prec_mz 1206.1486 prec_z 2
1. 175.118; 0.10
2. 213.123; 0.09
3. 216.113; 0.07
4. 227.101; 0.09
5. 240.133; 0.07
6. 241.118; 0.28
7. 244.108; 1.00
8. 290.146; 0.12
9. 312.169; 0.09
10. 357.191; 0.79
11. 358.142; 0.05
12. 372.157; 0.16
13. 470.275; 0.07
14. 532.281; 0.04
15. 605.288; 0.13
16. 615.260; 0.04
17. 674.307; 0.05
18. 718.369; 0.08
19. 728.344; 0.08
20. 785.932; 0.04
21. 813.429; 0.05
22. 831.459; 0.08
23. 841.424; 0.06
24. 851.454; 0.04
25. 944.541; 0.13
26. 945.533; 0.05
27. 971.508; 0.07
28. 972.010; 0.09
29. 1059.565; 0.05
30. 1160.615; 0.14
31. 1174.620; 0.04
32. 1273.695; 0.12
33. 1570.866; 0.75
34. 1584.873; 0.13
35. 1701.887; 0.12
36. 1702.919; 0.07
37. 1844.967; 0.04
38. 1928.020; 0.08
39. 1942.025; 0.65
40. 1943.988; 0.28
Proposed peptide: GWILPE[+14.0157]MPSLITDILLSLDDR, 90%
Modifications: methylation on E6
Formula: C110H179N25O33S
Calculated mass: 2410.2818 Da
Precursor mass error: +0.4 ppm
Explained intensity: 82%
Cleavages seen: 15 of 20
Protein: Methanethiol oxidase (SELENBP1, Q2KJ32)
Taxon: Bos taurus
Residues the ladder does not order: G1-W2, P8-L10, S17-D19
Fragment annotation: {"175.12": "y1", "213.12": "PE[+14.0157]-CO internal", "216.11": "a2", "241.12": "PE[+14.0157] internal", "244.11": "b2", "290.15": "y2", "357.19": "b3", "372.16": "PE[+14.0157]M internal", "470.28": "b4", "605.29": "y5", "718.37": "y6", "785.93": "y14++", "813.43": "a7", "831.46": "y7", "841.42": "b7", "851.45": "y15++", "944.54": "y8", "971.51": "y17++", "972.01": "y17++ 13C", "1059.57": "y9", "1160.62": "y10", "1273.70": "y11", "1570.87": "y14", "1701.89": "y15", "1844.97": "y16", "1942.03": "y17"}

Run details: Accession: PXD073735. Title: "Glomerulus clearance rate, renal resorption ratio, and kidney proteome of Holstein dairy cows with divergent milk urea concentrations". Organism of origin: Bos taurus. Sample conditions: strain: German Holstein; material: kidney cortex and medulla; medium: total mixed ration, 15% crude protein. Peptides were produced with trypsin as the protease. Recorded on Q Exactive HF.